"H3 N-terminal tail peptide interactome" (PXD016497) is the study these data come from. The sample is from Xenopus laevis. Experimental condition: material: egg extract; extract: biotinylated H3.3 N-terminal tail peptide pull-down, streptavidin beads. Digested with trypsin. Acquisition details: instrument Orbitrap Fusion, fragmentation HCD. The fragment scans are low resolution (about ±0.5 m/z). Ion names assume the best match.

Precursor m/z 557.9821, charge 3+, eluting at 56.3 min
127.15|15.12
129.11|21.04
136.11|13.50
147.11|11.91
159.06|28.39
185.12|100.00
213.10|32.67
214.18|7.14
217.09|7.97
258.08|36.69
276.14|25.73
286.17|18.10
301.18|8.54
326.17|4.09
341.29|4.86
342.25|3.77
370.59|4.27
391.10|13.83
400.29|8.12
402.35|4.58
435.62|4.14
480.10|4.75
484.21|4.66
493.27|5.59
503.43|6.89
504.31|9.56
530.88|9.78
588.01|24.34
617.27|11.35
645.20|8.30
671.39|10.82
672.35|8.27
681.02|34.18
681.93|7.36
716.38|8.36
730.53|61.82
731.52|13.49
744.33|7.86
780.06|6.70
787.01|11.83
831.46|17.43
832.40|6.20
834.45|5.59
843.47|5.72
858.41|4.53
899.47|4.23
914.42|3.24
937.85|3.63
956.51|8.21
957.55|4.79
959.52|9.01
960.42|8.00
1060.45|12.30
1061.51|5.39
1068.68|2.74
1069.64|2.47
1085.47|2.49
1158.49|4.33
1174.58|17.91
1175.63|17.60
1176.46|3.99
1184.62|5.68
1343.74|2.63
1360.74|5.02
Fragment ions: y(1)+ +K 147.11, y(2)+ +E 276.14, y(3)+ +D 391.10, y(4)+ +L 504.31, y(5)+ +I 617.27, y(6)+ +V 716.38, y(7)+ +D 831.46, y(8)+ +K 959.52, y(9)+ +T 1060.45, y(9)++ 530.88, y(10)+ +N 1174.58, y(10)++ 588.01, y(11)+ +W 1360.74, y(11)++ 681.02, y(12)++ +V 730.53, y(13)++ +I 787.01, b(2)+ +VI 213.10, b(8)+ 956.51, y(1)-H2O+ 129.11, y(2)-H2O+ 258.08, y(11)-NH3+ 1343.74, a(2)+ 185.12, immonium W 159.06, y(7)+ M+1 832.40, b(8)+ M+1 957.55, y(9)+ M+1 1061.51
Candidate: VIVWNTKDVILDEK
P(correct): 0.99
Modified residues: none; Precursor error: +0.1 ppm; Explained intensity: 67%; Cleavages seen: 13 of 13; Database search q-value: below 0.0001; Observed mass: 1670.924 Da; Residues whose order the peaks leave open: none